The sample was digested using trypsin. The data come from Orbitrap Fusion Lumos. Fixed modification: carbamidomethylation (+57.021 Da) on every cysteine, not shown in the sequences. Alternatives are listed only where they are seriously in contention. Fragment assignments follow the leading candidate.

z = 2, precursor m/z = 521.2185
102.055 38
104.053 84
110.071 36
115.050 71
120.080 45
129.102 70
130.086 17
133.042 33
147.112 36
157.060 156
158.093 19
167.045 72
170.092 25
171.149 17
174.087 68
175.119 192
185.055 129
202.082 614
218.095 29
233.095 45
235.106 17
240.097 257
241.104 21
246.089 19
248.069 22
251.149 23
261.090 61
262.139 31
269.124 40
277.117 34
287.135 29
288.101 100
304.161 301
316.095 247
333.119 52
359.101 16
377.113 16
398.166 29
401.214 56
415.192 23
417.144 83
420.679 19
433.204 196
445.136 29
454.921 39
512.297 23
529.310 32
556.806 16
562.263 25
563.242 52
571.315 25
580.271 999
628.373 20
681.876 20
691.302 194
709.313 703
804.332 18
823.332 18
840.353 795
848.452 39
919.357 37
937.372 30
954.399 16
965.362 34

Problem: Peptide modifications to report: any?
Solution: No, there is none to report.

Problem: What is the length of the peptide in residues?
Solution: It has 8 residues.

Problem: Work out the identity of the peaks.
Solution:
102.055 → E immonium
104.053 → M immonium
120.080 → F immonium
158.093 → y1-NH3+
174.087 → a2+
175.119 → y1+
185.055 → b2-NH3+
202.082 → b2+
218.095 → NM-CO internal
233.095 → ME-CO internal
246.089 → NM internal
261.090 → ME internal
277.117 → EF internal
287.135 → y2-NH3+
304.161 → y2+
316.095 → b3-NH3+
333.119 → b3+
415.192 → y3-H2O+
420.679 → y6++
433.204 → y3+
445.136 → b4-NH3+
562.263 → y4-H2O+
563.242 → y4-NH3+
580.271 → y4+
691.302 → y5-H2O+
709.313 → y5+
823.332 → y6-NH3+
840.353 → y6+
937.372 → y7-NH3+
954.399 → y7+

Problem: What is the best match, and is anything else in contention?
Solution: SNMEFEER - firm

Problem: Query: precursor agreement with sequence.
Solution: The theoretical m/z is 521.2189, which gives an error of -0.8 ppm.

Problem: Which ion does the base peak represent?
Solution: Identity of m/z 580.271: y4+ - the last 4 residues (FEER), charge 1+.

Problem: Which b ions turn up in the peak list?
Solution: b2 and b3.

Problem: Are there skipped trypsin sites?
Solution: Missed cleavages: none.